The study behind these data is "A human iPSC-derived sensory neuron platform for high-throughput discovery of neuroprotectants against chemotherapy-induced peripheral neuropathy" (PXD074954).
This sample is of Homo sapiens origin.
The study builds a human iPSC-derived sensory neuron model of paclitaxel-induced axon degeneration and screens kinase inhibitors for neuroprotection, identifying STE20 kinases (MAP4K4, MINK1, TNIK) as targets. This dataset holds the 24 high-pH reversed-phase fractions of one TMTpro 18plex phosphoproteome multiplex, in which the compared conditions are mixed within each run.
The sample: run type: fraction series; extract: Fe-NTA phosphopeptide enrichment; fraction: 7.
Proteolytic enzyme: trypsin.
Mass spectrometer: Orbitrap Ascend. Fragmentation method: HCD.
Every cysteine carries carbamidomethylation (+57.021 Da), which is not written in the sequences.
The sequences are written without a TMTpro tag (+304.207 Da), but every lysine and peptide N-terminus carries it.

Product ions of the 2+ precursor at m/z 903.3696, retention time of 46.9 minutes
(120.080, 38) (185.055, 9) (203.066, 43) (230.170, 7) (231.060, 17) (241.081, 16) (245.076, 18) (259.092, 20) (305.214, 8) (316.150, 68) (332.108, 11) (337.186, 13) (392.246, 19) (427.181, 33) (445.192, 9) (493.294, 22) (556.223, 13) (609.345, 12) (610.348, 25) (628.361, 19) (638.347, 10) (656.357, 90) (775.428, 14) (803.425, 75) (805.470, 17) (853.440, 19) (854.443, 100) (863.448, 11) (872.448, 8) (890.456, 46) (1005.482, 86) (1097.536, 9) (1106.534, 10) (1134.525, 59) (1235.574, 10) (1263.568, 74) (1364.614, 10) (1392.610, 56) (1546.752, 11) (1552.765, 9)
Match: STYFSDEEELS(+79.97)D, probability 0.99
Chemical formula: C68[13C]7H110N13[15N]2O34P
Calculated mass: 1804.7253 Da
Matched intensity: 73%
Bonds covered: 9 of 11
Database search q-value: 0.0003
Organism: Homo sapiens
Neutral mass: 1804.725 Da
Residues whose order the peaks leave open: L10-D12
Fragment ions:
120.080	immonium F
203.066	y2-H3PO4
241.081	internal EE-H2O
245.076	internal DE
259.092	internal EE
305.214	cleaved tag
316.150	y3-H3PO4
332.108	internal SDE
392.246	b1
445.192	y4-H3PO4
493.294	b2
628.361	a3
638.347	b3-H2O
656.357	b3
775.428	a4
803.425	b4
872.448	b5-H2O
890.456	b5
1005.482	b6
1106.534	a7
1134.525	b7
1235.574	a8
1263.568	b8
1364.614	a9
1392.610	b9